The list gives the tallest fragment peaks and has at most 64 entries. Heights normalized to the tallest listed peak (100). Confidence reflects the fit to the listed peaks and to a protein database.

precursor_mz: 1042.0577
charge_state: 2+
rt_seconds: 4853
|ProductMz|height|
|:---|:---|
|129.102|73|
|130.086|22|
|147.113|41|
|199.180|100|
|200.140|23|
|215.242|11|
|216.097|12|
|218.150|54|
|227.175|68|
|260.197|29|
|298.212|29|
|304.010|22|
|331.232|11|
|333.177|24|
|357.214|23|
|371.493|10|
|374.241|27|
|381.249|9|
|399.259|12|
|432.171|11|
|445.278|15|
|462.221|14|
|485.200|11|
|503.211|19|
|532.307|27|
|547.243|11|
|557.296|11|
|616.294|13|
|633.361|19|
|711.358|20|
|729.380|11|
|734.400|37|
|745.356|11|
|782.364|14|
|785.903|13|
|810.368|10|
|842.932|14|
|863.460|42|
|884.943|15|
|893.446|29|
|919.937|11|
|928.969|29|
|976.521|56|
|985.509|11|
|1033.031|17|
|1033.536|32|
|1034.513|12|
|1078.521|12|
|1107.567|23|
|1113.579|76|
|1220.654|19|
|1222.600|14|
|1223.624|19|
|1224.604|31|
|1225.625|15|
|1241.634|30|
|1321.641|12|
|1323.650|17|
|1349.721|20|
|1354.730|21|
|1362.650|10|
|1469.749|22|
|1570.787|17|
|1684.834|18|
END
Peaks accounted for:
147.113: y1 +K
260.197: y2 +I
374.241: y3 +N
445.278: y4 +A
532.307: y5 +S
633.361: y6 +T
734.400: y7 +T
863.460: y8 +E
976.521: y9 +L
1113.579: y10 +H
557.296: y10(2+)
1241.634: y11 +Q
1354.730: y12 +I
1469.749: y13 +D
1570.787: y14 +T
785.903: y14(2+)
1684.834: y15 +N
842.932: y15(2+)
893.446: y16(2+) +T
928.969: y17(2+) +A
985.509: y18(2+) +I
227.175: b2 +LI
298.212: b3 +A
399.259: b4 +T
729.380: b7 +NTD
1107.567: b10 +IQH
1220.654: b11 +L
1349.721: b12 +E
129.102: y1-H2O
130.086: y1-NH3
357.214: y3-NH3
1223.624: y11-H2O
1224.604: y11-NH3
884.943: y16-NH3(2+)
381.249: b4-H2O
711.358: b7-H2O
199.180: a2
1033.031: precursor-H2O(2+)
1033.536: precursor-NH3(2+)
216.097: internal TN
432.171: internal TNTD
Suggested sequence: LIATNTDIQHLETTSANIK (prob. 99%)
Monoisotopic mass: 2082.0957 Da
Error: +2.5 ppm
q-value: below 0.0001
From protein: Cell division protein FtsZ (ftsZ, A0AAI8QHS6)
Position in protein: 45-63
Protein's organism: Helicobacter cinaedi
Measured neutral mass: 2082.101 Da
Stretches of unproven order: none

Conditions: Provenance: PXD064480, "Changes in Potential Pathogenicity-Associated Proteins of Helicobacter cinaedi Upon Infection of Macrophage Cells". The sample originates from Helicobacter cinaedi CCUG 18818 = ATCC BAA-847. Recorded for this sample: strain: ATCC BAA-847. Protease for the digest: trypsin. These spectra were measured on Q Exactive HF.